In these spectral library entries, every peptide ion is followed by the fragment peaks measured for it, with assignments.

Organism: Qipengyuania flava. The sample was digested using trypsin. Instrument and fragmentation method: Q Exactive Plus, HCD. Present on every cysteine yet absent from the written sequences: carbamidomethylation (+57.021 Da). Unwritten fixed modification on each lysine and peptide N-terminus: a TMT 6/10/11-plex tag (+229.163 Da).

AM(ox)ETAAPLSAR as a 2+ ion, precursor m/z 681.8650
peak 110.0713 I=2 | peak 158.0923 I=3 y1-NH3 | peak 175.1185 I=9 y1
peak 175.1557 I=1 | peak 230.1696 I=13 tag ion | peak 248.1805 I=7
peak 273.2122 I=4 a1 | peak 301.2078 I=6 b1 | peak 316.1607 I=2 y3-NH3
peak 459.2736 I=2 | peak 513.2839 I=2 b3-CH4SO | peak 526.2991 I=2 y5-NH3
peak 543.3226 I=2 y5 | peak 606.8481 I=10 | peak 614.3562 I=2 y6
peak 640.8596 I=2 | peak 649.3665 I=6 | peak 649.8657 I=100 precursor-CH4SO^2
peak 658.3616 I=2 | peak 659.3600 I=2 | peak 674.3510 I=4
peak 685.3874 I=5 y7 | peak 686.3813 I=2 | peak 749.3690 I=2 b5
peak 756.4067 I=8 b6-CH4SO | peak 786.4411 I=3 y8 | peak 820.4074 I=5 b6
peak 915.4858 I=2 y9 | peak 942.4775 I=2 | peak 998.5228 I=4 y10-CH4SO
peak 1069.5570 I=3 | peak 1140.5938 I=2 | peak 1141.6036 I=10
peak 1204.6334 I=2 | peak 1205.6259 I=4
How sure: 0.99

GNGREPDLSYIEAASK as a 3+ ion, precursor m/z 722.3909
peak 136.0753 I=22 immonium Y | peak 175.1187 I=31 | peak 230.1698 I=90 tag ion
peak 248.1798 I=12 | peak 273.2118 I=13 | peak 301.2057 I=34
peak 358.2074 I=17 | peak 372.2028 I=14 b5^2 | peak 376.2744 I=45 y1
peak 414.2913 I=18 | peak 463.3078 I=41 y2 | peak 478.2422 I=100 b7^2
peak 530.3025 I=13 | peak 534.3428 I=40 y3 | peak 578.3026 I=18 b9^2
peak 605.3807 I=47 y4 | peak 614.3673 I=23 | peak 621.3101 I=14
peak 645.8316 I=27 | peak 658.4332 I=16 | peak 659.8353 I=27 b10^2
peak 671.3903 I=15 | peak 716.3800 I=42 b11^2 | peak 717.3945 I=13 y5-NH3
peak 734.4219 I=40 y5 | peak 780.8947 I=45 b12^2 | peak 784.4771 I=15
peak 816.4159 I=24 b13^2 | peak 829.4404 I=19 | peak 847.5078 I=18 y6
peak 852.4330 I=12 | peak 913.5180 I=18 | peak 1004.5176 I=33
peak 1005.5189 I=57 | peak 1029.5234 I=13 | peak 1142.6075 I=18
peak 1210.6798 I=19 y9 | peak 1284.6812 I=14 | peak 1285.6897 I=22
peak 1286.6855 I=28
How sure: 0.99